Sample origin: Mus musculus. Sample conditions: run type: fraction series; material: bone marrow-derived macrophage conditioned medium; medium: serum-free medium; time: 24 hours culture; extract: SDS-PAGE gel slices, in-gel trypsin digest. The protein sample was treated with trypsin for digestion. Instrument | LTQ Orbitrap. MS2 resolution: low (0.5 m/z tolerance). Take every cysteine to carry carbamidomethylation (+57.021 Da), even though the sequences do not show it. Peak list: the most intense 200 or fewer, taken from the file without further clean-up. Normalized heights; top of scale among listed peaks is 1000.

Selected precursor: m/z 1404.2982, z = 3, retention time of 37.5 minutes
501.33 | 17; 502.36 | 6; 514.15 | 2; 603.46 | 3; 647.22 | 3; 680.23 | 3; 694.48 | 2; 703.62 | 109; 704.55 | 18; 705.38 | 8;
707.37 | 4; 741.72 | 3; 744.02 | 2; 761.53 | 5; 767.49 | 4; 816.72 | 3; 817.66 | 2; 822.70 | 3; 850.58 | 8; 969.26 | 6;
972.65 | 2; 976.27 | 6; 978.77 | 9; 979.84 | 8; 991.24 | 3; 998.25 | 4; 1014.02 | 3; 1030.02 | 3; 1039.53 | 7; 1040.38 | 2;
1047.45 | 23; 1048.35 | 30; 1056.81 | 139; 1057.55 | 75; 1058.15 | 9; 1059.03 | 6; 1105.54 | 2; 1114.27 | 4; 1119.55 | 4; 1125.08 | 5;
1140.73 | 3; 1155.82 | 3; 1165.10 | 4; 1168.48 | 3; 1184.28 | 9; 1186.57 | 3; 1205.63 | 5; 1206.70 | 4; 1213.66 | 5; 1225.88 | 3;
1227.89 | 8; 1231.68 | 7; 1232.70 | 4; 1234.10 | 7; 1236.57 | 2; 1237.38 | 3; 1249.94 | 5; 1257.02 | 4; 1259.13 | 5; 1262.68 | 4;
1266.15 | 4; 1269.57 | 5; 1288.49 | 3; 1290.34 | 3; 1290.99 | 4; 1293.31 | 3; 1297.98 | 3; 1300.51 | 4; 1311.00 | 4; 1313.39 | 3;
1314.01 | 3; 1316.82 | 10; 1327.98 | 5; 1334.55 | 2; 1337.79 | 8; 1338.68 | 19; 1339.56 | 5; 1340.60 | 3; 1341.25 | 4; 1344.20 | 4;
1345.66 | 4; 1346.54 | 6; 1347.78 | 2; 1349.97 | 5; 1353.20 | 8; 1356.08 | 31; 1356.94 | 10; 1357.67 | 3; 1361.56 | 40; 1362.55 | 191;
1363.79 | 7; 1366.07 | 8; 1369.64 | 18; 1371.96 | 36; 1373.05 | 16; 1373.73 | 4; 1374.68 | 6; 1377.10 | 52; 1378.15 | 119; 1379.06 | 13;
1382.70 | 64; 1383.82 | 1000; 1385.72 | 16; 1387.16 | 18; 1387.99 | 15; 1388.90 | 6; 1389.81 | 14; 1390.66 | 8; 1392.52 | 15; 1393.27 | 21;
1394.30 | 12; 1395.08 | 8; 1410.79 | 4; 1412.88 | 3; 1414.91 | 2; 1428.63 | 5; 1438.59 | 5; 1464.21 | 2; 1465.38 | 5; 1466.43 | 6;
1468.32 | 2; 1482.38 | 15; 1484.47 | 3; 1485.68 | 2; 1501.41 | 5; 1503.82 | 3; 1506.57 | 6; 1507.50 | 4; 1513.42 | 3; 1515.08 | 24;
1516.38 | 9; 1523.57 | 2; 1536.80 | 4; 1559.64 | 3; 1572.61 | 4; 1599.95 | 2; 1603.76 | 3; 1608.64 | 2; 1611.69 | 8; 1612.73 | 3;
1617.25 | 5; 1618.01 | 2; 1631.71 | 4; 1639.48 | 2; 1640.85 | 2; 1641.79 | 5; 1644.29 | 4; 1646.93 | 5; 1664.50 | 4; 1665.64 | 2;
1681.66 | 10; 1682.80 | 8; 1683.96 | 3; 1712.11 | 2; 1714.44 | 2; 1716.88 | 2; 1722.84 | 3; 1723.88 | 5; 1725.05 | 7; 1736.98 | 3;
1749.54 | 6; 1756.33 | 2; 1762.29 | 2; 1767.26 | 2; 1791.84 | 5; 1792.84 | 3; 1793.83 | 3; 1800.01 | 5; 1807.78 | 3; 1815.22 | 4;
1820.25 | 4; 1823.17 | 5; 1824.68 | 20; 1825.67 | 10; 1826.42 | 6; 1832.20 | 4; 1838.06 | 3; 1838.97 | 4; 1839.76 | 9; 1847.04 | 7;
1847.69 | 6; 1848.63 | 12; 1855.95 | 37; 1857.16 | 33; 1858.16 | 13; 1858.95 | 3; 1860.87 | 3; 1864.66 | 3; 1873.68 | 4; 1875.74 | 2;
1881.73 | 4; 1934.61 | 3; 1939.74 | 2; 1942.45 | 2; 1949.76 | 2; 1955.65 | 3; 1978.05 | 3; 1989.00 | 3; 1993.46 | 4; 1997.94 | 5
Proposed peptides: {"LSGQM[+15.9949]FSTGSGNTYAYGVM[+15.9949]DSGYRQDLSPEEAYDLGRR": "60%"}
Observed mass: 4209.873 Da
Peak annotations:
ion	m/z
y12^2+	703.62
y27^3+	1048.35
y18^2+	1056.81
y24^2+	1382.70
y26^2+	1515.08
b34^2+	1855.95